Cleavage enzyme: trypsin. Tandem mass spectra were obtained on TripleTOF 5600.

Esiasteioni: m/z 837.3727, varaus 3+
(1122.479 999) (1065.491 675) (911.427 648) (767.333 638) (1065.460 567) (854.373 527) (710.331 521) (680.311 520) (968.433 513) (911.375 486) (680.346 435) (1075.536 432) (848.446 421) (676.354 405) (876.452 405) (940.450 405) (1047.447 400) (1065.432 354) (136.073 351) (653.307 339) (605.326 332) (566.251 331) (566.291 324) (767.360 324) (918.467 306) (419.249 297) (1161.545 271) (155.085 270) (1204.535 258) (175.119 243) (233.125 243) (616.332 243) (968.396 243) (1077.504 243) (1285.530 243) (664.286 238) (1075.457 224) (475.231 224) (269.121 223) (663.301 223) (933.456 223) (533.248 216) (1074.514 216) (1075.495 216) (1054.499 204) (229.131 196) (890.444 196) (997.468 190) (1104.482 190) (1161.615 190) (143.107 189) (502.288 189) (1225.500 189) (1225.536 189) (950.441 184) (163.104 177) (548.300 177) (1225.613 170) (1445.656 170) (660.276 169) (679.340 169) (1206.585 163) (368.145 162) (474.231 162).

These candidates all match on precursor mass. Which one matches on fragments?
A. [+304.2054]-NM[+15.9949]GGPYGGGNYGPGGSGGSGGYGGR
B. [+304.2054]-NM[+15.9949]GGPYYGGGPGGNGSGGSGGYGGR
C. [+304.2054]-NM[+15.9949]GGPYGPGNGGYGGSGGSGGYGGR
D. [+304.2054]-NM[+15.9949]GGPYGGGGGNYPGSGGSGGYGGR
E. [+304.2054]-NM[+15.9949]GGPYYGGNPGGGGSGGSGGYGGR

Option: A; peptide: [+304.2054]-NM[+15.9949]GGPYGGGNYGPGGSGGSGGYGGR. Looking at matched b and y ions, we get 17 for A, 9 for B, 12 for C, 12 for D and 10 for E.

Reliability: confident, 99%
Marked peaks:
| m/z | ion |
|---|---|
| 175.119 | y1 |
| 653.307 | y7 |
| 710.331 | y8 |
| 767.333 | y9 |
| 854.373 | y10 |
| 968.433 | y12 |
| 1065.460 | y13 |
| 533.248 | y13^2 |
| 1122.479 | y14 |
| 419.249 | b1 |
| 566.291 | b2 |
| 680.346 | b4 |
| 940.450 | b6 |
| 997.468 | b7 |
| 1054.499 | b8 |
| 1225.536 | b10 |
| 1445.656 | b12 |
| 1047.447 | y13-18 |
| 1104.482 | y14-18 |
| 616.332 | b4-64 |
| 663.301 | b4-17 |
| 876.452 | b6-64 |
| 136.073 | imm. Y |